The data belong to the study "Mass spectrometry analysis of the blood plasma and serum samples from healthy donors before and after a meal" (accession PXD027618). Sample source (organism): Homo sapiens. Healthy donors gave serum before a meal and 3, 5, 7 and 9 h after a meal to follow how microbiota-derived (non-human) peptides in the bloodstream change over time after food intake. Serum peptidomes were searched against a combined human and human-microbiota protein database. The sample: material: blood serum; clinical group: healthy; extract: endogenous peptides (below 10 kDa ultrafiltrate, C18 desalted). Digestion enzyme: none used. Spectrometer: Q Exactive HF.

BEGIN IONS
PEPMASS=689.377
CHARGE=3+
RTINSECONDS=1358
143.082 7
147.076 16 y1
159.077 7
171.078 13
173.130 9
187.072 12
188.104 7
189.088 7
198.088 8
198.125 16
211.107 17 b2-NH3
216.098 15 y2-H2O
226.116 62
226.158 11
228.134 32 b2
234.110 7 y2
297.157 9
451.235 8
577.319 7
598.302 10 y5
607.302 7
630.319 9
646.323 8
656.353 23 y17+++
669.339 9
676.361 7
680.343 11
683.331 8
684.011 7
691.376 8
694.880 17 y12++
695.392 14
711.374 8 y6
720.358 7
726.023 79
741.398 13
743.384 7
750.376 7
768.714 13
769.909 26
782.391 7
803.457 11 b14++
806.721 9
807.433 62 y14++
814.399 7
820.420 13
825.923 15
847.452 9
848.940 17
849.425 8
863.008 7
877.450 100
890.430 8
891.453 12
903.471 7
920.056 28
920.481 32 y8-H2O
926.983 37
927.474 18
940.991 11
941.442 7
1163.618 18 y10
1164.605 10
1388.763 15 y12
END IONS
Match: VQPQPQPKPQVQLHVQSQ (confident, 99%)
PTMs: none | Elemental formula: C91H148N28O27 | Explained intensity: 27% | Backbone bonds with an ion: 10 of 17 | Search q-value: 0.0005 | Protein: Zyxin (ZYX, Q15942) | Protein positions: 224-241 | Taxon: Homo sapiens | Order taken from the database: P3-Q4, P5-Q6, P7-K8, P9-Q12, V15-Q16